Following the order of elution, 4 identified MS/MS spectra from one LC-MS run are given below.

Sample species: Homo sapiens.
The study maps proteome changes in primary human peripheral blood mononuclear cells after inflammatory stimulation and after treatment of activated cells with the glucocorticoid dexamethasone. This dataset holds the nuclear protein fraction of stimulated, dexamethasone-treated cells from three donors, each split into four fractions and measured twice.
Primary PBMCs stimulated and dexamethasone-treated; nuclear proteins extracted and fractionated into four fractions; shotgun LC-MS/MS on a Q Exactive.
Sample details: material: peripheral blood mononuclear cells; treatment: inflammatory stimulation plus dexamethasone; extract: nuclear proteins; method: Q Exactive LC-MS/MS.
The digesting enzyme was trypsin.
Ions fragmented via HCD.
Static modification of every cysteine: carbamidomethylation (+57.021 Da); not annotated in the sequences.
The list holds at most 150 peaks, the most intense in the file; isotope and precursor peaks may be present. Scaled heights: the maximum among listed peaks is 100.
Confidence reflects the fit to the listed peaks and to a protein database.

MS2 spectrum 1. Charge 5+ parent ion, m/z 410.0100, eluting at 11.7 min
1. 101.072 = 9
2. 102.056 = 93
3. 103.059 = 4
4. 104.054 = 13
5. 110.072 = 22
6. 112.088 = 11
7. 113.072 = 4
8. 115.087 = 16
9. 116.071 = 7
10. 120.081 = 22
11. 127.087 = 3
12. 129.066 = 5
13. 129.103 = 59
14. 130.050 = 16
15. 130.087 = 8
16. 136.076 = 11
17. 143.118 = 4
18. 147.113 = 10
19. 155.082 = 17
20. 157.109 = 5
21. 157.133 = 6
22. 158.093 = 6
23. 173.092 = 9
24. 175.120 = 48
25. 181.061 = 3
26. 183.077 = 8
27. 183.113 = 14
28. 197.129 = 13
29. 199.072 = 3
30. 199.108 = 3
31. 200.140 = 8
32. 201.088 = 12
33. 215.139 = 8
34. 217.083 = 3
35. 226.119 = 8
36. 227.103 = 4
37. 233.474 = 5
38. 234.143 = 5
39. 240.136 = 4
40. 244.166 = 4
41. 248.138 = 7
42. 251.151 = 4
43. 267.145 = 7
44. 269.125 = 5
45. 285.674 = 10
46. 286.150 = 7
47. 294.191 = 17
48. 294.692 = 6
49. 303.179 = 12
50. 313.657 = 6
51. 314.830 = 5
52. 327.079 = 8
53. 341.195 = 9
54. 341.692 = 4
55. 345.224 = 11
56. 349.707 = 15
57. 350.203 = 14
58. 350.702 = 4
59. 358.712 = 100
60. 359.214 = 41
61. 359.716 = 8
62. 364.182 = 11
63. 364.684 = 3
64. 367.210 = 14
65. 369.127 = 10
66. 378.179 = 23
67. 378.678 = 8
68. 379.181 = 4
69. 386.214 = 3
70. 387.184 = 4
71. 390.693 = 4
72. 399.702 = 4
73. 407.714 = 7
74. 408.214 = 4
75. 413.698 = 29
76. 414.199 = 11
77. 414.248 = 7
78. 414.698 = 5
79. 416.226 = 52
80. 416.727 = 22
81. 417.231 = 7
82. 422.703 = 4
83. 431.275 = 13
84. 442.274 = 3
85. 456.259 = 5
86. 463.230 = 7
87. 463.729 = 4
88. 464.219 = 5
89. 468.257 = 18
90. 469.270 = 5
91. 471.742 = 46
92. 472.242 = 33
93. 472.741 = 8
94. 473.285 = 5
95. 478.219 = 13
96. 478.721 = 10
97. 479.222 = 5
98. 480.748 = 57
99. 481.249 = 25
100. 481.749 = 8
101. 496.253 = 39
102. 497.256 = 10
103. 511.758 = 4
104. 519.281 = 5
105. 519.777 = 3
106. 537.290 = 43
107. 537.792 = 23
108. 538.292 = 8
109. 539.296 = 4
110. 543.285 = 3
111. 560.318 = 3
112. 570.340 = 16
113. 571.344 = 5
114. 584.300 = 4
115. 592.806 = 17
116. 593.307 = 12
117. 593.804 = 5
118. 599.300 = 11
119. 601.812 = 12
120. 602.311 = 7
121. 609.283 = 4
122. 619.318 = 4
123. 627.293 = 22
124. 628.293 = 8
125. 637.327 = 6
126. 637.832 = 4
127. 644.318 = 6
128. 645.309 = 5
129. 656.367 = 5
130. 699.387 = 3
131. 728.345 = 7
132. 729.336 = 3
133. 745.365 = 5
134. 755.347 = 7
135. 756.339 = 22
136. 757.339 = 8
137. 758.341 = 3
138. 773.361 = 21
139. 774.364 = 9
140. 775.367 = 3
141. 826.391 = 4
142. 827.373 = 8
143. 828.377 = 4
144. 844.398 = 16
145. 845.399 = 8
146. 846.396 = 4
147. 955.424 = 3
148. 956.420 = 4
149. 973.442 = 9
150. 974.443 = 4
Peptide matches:
  QVREMEAELEDERKQR - 0.90
Calculated mass: 2044.9960 Da
Share of listed intensity explained: 71%
Backbone bonds with an ion: 11 of 15
Organism: Homo sapiens
What each peak is:
| m/z | ion |
|---|---|
| 101.072 | a(1)+ |
| 102.056 | imm(E) |
| 103.059 | imm(E) 13C |
| 104.054 | imm(M) |
| 112.088 | imm(R-NH3) |
| 157.109 | y(1)-H2O+ |
| 158.093 | y(1)-NH3+ |
| 173.092 | int(EA-CO) |
| 175.120 | y(1)+ |
| 183.077 | int(EA-H2O) |
| 200.140 | a(2)+ |
| 201.088 | int(EA) |
| 248.138 | b(4)-H2O++ |
| 285.674 | y(4)-NH3++ |
| 286.150 | y(2)-NH3+ |
| 294.191 | y(4)++ |
| 294.692 | y(4)++ 13C |
| 303.179 | y(2)+ |
| 313.657 | b(5)-H2O++ |
| 349.707 | y(5)-H2O++ |
| 350.203 | y(5)-NH3++ |
| 350.702 | y(5)-NH3++ 13C |
| 358.712 | y(5)++ |
| 359.214 | y(5)++ 13C |
| 359.716 | y(5)++ 13C2 |
| 367.210 | b(3)-NH3+ |
| 378.179 | b(6)-H2O++ |
| 378.678 | b(6)-H2O++ 13C |
| 379.181 | b(6)-H2O++ 13C2 |
| 387.184 | b(6)++ |
| 407.714 | y(6)-NH3++ |
| 408.214 | y(6)-NH3++ 13C |
| 413.698 | b(7)-H2O++ |
| 414.199 | b(7)-H2O++ 13C |
| 414.248 | y(3)-NH3+ |
| 414.698 | b(7)-H2O++ 13C2 |
| 416.226 | y(6)++ |
| 416.727 | y(6)++ 13C |
| 417.231 | y(6)++ 13C2 |
| 422.703 | b(7)++ |
| 431.275 | y(3)+ |
| 471.742 | y(7)-H2O++ |
| 472.242 | y(7)-H2O++ 13C |
| 472.741 | y(7)-H2O++ 13C2 |
| 478.219 | b(8)-H2O++ |
| 478.721 | b(8)-H2O++ 13C |
| 479.222 | b(8)-H2O++ 13C2 |
| 480.748 | y(7)++ |
| 481.249 | y(7)++ 13C |
| 481.749 | y(7)++ 13C2 |
| 496.253 | b(4)-NH3+ |
| 497.256 | b(4)-NH3+ 13C |
| 537.290 | y(8)++ |
| 537.792 | y(8)++ 13C |
| 538.292 | y(8)++ 13C2 |
| 592.806 | y(9)-H2O++ |
| 593.307 | y(9)-H2O++ 13C |
| 593.804 | y(9)-H2O++ 13C2 |
| 601.812 | y(9)++ |
| 602.311 | y(9)++ 13C |
| 627.293 | b(5)-NH3+ |
| 628.293 | b(5)-NH3+ 13C |
| 637.327 | y(10)++ |
| 637.832 | y(10)++ 13C |
| 644.318 | b(5)+ |
| 699.387 | y(5)-NH3+ |
| 745.365 | a(6)+ |
| 755.347 | b(6)-H2O+ |
| 756.339 | b(6)-NH3+ |
| 757.339 | b(6)-NH3+ 13C |
| 758.341 | b(6)-NH3+ 13C2 |
| 773.361 | b(6)+ |
| 774.364 | b(6)+ 13C |
| 775.367 | b(6)+ 13C2 |
| 826.391 | b(7)-H2O+ |
| 827.373 | b(7)-NH3+ |
| 828.377 | b(7)-NH3+ 13C |
| 844.398 | b(7)+ |
| 845.399 | b(7)+ 13C |
| 846.396 | b(7)+ 13C2 |
| 955.424 | b(8)-H2O+ |
| 956.420 | b(8)-NH3+ |
| 973.442 | b(8)+ |
| 974.443 | b(8)+ 13C |

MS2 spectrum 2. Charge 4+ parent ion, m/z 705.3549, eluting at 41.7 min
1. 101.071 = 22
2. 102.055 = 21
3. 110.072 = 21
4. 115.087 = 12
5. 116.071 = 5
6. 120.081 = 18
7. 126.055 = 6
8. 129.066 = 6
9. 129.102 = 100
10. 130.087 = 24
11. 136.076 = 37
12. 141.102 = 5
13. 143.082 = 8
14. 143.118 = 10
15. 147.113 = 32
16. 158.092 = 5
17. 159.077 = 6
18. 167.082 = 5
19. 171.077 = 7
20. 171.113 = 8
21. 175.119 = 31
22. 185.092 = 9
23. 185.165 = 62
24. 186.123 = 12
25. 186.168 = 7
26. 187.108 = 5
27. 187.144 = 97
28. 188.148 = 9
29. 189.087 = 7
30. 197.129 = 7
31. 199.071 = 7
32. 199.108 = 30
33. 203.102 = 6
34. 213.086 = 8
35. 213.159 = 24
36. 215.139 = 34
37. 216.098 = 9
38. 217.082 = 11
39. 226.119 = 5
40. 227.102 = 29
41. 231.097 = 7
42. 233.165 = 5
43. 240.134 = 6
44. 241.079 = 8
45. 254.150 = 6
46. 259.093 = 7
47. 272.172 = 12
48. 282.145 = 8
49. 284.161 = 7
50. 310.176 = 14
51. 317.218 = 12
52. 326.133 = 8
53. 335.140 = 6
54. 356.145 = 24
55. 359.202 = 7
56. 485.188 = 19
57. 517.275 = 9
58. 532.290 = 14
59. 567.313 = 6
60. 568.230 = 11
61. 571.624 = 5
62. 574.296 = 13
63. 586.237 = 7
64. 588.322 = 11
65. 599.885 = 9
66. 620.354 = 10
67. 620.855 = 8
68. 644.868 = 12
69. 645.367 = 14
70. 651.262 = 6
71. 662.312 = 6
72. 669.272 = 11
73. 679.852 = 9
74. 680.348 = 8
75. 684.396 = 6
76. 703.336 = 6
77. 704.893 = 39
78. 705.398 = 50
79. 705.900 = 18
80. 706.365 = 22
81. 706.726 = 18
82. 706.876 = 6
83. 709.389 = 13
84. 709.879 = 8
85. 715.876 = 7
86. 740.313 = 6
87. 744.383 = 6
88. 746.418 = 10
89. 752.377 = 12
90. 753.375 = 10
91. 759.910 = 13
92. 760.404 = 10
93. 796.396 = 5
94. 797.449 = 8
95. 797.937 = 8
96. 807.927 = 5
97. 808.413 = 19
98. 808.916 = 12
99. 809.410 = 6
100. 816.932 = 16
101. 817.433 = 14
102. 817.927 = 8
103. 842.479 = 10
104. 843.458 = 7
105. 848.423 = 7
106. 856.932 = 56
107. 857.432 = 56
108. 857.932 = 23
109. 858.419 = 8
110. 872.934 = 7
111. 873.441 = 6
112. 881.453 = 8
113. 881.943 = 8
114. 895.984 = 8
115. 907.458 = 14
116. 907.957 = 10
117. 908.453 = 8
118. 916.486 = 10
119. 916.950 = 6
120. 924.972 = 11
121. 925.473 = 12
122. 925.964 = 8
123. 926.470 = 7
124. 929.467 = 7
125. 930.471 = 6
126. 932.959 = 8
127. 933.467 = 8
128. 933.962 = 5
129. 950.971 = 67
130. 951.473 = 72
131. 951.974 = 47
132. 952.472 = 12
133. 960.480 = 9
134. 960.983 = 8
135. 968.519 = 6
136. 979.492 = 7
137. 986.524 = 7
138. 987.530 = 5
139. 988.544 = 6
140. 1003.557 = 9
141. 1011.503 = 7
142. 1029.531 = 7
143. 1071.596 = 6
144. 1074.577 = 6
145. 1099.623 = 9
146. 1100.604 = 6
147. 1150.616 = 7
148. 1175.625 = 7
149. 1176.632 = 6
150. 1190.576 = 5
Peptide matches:
  LVPEEETTASENTEITSERQKEGIK - 0.90
Calculated mass: 2817.3880 Da
Share of listed intensity explained: 25%
Backbone bonds with an ion: 12 of 24
Organism: Homo sapiens
What each peak is:
| m/z | ion |
|---|---|
| 101.071 | imm(Q) |
| 102.055 | imm(E) |
| 129.102 | y(1)-H2O+ |
| 130.087 | y(1)-NH3+ |
| 147.113 | y(1)+ |
| 185.165 | a(2)+ |
| 186.168 | a(2)+ 13C |
| 213.159 | b(2)+ |
| 317.218 | y(3)+ |
| 588.322 | y(10)++ |
| 644.868 | y(11)++ |
| 645.367 | y(11)++ 13C |
| 684.396 | y(6)-H2O+ |
| 709.389 | y(12)++ |
| 759.910 | y(13)++ |
| 807.927 | y(14)-H2O++ |
| 808.413 | y(14)-NH3++ |
| 808.916 | y(14)-NH3++ 13C |
| 809.410 | y(14)-NH3++ 13C2 |
| 816.932 | y(14)++ |
| 817.433 | y(14)++ 13C |
| 817.927 | y(14)++ 13C2 |
| 872.934 | y(15)-NH3++ |
| 873.441 | y(15)-NH3++ 13C |
| 881.453 | y(15)++ |
| 924.972 | y(16)++ |
| 925.473 | y(16)++ 13C |
| 960.480 | y(17)++ |
| 960.983 | y(17)++ 13C |
| 1175.625 | y(10)+ |
| 1176.632 | y(10)+ 13C |
| 1190.576 | y(21)++ |

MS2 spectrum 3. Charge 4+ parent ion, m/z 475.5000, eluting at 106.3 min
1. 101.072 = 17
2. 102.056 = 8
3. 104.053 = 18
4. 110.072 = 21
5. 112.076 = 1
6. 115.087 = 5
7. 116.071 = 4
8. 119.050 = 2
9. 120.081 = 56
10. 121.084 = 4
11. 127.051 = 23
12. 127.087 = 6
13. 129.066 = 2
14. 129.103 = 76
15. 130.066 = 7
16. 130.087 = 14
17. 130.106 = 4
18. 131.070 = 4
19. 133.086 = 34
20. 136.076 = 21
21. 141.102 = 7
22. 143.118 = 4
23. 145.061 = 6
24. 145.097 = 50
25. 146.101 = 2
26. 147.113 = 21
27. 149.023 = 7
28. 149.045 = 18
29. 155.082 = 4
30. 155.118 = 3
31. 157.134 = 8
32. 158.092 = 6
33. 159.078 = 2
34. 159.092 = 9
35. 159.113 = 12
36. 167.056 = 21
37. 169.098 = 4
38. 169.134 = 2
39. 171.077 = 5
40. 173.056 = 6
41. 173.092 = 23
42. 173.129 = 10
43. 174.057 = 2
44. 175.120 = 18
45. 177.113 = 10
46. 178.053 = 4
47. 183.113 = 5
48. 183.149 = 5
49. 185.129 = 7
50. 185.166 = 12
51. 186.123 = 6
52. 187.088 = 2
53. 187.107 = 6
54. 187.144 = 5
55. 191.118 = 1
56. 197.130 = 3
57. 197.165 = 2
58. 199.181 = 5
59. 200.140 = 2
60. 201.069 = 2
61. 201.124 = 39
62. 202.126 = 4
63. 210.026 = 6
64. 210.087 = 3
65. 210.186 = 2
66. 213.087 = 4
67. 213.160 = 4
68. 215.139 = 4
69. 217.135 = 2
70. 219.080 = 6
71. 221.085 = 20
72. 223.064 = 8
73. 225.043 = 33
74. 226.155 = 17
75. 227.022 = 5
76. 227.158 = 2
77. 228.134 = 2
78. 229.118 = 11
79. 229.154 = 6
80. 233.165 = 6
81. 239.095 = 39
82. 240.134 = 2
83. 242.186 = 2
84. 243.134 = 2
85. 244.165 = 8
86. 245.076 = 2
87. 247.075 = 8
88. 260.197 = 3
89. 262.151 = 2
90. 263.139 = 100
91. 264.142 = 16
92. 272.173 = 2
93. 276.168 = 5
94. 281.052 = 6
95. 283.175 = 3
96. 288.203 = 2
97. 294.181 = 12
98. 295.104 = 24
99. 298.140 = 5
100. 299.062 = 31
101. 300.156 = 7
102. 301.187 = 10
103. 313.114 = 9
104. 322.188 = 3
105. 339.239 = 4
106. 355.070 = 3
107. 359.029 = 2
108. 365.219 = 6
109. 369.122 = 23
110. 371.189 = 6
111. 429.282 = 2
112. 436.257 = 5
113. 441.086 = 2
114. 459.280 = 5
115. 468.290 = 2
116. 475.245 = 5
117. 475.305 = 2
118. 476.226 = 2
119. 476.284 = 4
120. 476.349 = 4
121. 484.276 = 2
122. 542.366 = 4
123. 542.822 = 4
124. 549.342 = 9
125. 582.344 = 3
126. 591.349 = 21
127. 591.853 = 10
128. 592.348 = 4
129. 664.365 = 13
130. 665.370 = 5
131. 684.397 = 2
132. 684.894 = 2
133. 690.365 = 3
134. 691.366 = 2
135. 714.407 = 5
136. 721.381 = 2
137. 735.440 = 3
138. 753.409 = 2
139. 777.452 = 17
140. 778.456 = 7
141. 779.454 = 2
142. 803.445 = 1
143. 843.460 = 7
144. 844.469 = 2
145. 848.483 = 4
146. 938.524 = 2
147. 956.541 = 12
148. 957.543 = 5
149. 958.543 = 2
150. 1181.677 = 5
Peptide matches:
  GDMDISVPKLEGDLKGPK - 0.90
Calculated mass: 1897.9819 Da
Share of listed intensity explained: 20%
Backbone bonds with an ion: 11 of 17
Organism: Homo sapiens
What each peak is:
| m/z | ion |
|---|---|
| 102.056 | imm(E) |
| 104.053 | imm(M) |
| 129.103 | y(1)-H2O+ |
| 130.087 | y(1)-NH3+ |
| 130.106 | y(1)-H2O+ 13C |
| 145.061 | a(2)+ |
| 147.113 | y(1)+ |
| 173.056 | b(2)+ |
| 174.057 | b(2)+ 13C |
| 226.155 | y(2)-H2O+ |
| 227.158 | y(2)-H2O+ 13C |
| 244.165 | y(2)+ |
| 283.175 | y(3)-H2O+ |
| 301.187 | y(3)+ |
| 429.282 | y(4)+ |
| 542.366 | y(5)+ |
| 542.822 | y(10)++ |
| 582.344 | y(11)-H2O++ |
| 591.349 | y(11)++ |
| 591.853 | y(11)++ 13C |
| 684.397 | y(13)++ |
| 684.894 | y(13)++ 13C |
| 843.460 | y(8)+ |
| 844.469 | y(8)+ 13C |
| 938.524 | y(9)-H2O+ |
| 956.541 | y(9)+ |
| 957.543 | y(9)+ 13C |
| 958.543 | y(9)+ 13C2 |

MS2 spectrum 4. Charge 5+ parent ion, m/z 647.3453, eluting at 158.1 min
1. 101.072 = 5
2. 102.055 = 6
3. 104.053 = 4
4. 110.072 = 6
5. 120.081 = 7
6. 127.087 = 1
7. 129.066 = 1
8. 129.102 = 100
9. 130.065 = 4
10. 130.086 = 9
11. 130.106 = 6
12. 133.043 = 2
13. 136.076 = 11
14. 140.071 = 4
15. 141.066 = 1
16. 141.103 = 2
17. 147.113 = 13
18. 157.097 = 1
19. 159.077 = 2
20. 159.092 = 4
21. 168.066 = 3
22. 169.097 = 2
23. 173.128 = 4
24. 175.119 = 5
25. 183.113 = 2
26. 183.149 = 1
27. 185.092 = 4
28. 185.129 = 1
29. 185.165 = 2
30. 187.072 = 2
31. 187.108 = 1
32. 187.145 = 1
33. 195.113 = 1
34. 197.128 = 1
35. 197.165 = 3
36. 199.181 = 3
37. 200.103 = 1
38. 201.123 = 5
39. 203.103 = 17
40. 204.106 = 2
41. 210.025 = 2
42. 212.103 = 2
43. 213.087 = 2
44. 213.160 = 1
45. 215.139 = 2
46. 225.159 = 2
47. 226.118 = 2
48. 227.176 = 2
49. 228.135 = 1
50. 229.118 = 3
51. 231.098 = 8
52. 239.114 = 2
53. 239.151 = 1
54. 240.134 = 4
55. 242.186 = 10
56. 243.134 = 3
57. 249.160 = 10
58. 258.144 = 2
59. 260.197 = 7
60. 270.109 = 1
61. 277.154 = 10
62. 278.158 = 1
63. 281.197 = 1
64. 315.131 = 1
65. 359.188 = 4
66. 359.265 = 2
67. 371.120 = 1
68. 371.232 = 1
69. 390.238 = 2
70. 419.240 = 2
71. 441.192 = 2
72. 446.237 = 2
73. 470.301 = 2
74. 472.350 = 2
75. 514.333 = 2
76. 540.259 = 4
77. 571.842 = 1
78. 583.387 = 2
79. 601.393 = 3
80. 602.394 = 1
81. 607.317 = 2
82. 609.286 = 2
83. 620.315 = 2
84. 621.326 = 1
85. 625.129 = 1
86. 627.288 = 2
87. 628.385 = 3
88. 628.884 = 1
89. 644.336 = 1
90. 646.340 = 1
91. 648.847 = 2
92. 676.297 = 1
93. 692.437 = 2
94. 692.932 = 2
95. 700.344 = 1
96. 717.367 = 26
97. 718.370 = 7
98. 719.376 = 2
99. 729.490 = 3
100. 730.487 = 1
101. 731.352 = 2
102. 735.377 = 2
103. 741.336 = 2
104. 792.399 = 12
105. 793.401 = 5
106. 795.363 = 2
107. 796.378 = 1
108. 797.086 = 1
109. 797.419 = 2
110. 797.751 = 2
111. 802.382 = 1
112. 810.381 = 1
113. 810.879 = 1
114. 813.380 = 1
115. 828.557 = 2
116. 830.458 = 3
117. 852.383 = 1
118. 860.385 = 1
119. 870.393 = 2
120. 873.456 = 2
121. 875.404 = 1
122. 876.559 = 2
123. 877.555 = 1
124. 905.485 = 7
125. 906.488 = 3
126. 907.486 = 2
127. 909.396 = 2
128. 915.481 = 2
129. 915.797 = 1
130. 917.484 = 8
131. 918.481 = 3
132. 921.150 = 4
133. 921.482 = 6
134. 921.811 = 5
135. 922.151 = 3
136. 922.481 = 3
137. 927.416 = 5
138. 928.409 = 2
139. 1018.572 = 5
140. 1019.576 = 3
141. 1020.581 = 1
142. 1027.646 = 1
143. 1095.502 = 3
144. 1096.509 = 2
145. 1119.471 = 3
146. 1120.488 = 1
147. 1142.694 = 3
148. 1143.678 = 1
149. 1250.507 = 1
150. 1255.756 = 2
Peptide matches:
  LKTEGSDLCDRVSEMQKLDAQVKELVLK - 0.99
Calculated mass: 3231.6843 Da
Share of listed intensity explained: 40%
Backbone bonds with an ion: 15 of 27
Organism: Homo sapiens
What each peak is:
| m/z | ion |
|---|---|
| 101.072 | imm(Q) |
| 102.055 | imm(E) |
| 104.053 | imm(M) |
| 129.102 | y(1)-H2O+ |
| 130.086 | y(1)-NH3+ |
| 130.106 | y(1)-H2O+ 13C |
| 133.043 | imm(C(cam)) |
| 147.113 | y(1)+ |
| 225.159 | b(2)-NH3+ |
| 242.186 | b(2)+ |
| 260.197 | y(2)+ |
| 359.265 | y(3)+ |
| 470.301 | y(8)-NH3++ |
| 472.350 | y(4)+ |
| 514.333 | y(9)++ |
| 571.842 | y(10)++ |
| 583.387 | y(5)-H2O+ |
| 601.393 | y(5)+ |
| 602.394 | y(5)+ 13C |
| 628.385 | y(11)++ |
| 628.884 | y(11)++ 13C |
| 692.437 | y(12)++ |
| 729.490 | y(6)+ |
| 730.487 | y(6)+ 13C |
| 731.352 | b(7)+ |
| 797.086 | y(20)+++ |
| 797.419 | y(20)+++ 13C |
| 797.751 | y(20)+++ 13C2 |
| 802.382 | b(21)+++ |
| 828.557 | y(7)+ |
| 852.383 | b(15)-H2O++ |
| 921.150 | y(24)+++ |
| 921.482 | y(24)+++ 13C |
| 921.811 | y(24)+++ 13C2 |
| 922.151 | y(24)+++ 13C3 |
| 1027.646 | y(9)+ |
| 1142.694 | y(10)+ |
| 1255.756 | y(11)+ |